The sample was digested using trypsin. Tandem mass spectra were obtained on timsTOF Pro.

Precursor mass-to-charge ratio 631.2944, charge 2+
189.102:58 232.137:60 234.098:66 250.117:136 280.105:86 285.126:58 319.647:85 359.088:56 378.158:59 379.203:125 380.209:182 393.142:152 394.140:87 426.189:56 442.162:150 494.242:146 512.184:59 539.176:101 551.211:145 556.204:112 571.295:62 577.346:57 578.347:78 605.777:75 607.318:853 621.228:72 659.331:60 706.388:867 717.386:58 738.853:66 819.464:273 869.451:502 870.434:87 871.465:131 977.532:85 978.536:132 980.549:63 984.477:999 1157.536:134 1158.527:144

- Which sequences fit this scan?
  - NYDYVIDFGR (prob. 0.99)

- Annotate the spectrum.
  232.137 (y2), 250.117 (a2), 379.203 (y3), 393.142 (b3), 442.162 (internal YDY), 494.242 (y4), 539.176 (b4-NH3), 556.204 (b4), 607.318 (y5), 706.388 (y6), 869.451 (y7), 984.477 (y8)

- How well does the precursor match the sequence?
  Calculated m/z 631.2960 implies an error of -2.6 ppm.

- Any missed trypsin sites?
  No missed sites.

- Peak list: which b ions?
  b3 and b4.